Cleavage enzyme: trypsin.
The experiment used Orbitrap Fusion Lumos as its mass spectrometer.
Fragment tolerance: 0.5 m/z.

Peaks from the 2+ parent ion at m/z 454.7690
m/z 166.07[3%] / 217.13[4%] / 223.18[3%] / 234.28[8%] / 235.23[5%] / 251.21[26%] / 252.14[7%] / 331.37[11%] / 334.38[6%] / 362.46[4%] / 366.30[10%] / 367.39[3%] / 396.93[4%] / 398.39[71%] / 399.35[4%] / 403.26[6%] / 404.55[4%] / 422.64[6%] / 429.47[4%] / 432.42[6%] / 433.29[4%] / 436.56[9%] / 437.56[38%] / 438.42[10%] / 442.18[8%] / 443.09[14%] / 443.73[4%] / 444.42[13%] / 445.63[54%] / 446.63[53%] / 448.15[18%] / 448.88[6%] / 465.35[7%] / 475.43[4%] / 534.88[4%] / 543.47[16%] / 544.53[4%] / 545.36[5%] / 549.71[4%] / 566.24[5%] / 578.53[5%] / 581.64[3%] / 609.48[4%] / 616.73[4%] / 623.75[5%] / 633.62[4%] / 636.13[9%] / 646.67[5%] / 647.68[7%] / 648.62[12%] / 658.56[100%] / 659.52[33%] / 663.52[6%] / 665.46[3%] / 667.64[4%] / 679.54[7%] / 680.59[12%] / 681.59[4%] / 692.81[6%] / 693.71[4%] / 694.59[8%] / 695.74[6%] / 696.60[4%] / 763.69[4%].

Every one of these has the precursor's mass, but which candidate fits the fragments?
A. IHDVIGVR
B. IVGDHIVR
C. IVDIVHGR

A

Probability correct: 0.99
Annotated peaks: 234.28 is b2-NH3 | 251.21 is b2 | 331.37 is y3 | 366.30 is b3 | 367.39 is b3 isotope | 398.39 is y7++ | 444.42 is y4 | 445.63 is precursor-H2O++ | 465.35 is b4 | 543.47 is y5 | 544.53 is y5 isotope | 578.53 is b5 | 658.56 is y6 | 659.52 is y6 isotope